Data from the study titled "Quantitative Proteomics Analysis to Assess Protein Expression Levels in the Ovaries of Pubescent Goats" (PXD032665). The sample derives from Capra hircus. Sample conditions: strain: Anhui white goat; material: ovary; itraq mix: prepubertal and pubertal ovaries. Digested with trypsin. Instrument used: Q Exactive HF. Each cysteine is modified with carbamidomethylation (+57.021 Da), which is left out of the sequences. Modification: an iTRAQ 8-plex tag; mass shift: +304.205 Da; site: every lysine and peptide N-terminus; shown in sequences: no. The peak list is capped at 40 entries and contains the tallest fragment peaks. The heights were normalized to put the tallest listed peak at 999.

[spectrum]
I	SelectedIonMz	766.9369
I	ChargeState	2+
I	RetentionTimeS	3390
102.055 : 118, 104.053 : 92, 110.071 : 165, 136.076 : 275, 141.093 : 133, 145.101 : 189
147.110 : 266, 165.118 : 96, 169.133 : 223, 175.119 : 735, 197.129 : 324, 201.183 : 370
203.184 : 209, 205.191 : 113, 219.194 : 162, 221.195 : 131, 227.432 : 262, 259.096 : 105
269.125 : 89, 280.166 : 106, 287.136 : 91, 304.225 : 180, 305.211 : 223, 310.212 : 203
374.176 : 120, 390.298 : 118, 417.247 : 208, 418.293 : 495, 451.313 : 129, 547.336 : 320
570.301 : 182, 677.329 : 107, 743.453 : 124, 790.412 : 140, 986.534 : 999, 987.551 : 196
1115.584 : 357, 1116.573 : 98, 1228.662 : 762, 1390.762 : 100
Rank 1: LEPVIMELER
Certainty: 99%
Runners-up: none
Molecular formula: C61[13C]7H117N16[15N]O20S | Monoisotopic mass: 1531.8587 Da | Precursor error: +0.4 ppm | Order taken from the database: P3-V4, M6-E7, L8-E9
What each peak is:
Imm-E 102.055
Imm-M 104.053
internal PV-CO 169.133
y1+ 175.119
internal PV 197.129
y2-NH3+ 287.136
tag ion 305.211
internal PVI 310.212
internal IME 374.176
a1+ 390.298
y3+ 417.247
b1+ 418.293
b2+ 547.336
y5+ 677.329
b4+ 743.453
y6+ 790.412
y8+ 986.534
y9+ 1115.584